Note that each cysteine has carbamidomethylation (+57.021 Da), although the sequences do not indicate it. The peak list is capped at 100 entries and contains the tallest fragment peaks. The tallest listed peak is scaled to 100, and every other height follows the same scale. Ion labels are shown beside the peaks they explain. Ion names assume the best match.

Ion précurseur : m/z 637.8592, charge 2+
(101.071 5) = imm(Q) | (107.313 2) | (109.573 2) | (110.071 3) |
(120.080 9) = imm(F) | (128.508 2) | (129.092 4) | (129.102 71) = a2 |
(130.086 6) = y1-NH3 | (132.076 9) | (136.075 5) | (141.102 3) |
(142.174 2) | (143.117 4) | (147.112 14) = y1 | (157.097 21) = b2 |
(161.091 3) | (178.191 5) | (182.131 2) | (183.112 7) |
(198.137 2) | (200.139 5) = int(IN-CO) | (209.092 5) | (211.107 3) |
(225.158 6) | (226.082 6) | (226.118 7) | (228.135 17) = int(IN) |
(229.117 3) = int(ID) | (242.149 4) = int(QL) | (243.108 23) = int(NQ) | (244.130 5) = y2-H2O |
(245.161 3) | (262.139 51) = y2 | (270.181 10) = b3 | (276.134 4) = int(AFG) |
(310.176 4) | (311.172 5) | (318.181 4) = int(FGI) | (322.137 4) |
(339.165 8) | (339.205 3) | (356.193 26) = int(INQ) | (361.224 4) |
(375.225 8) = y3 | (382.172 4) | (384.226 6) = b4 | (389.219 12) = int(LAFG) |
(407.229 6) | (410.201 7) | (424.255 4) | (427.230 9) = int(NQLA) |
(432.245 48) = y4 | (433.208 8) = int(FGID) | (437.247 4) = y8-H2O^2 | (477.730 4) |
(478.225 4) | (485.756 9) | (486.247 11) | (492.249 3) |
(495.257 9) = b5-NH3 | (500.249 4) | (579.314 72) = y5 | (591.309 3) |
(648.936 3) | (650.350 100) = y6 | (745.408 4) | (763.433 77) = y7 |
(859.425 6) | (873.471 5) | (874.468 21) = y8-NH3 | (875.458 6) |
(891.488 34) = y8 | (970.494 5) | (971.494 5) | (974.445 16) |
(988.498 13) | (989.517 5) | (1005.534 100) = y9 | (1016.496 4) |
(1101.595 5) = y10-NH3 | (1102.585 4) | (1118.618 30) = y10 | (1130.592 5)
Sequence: GVINQLAFGIDK
How sure: very high, 99%
Also possible: -
Modified residues: none
Calculated monoisotopic mass: 1273.7030 Da
Precursor error: +0.6 ppm
Matched intensity: 76%
Bond coverage: 10 of 11
Order not fixed by the main ion series: G1-V2

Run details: The protein sample was treated with trypsin for digestion. Analysis was carried out on Orbitrap Fusion Lumos.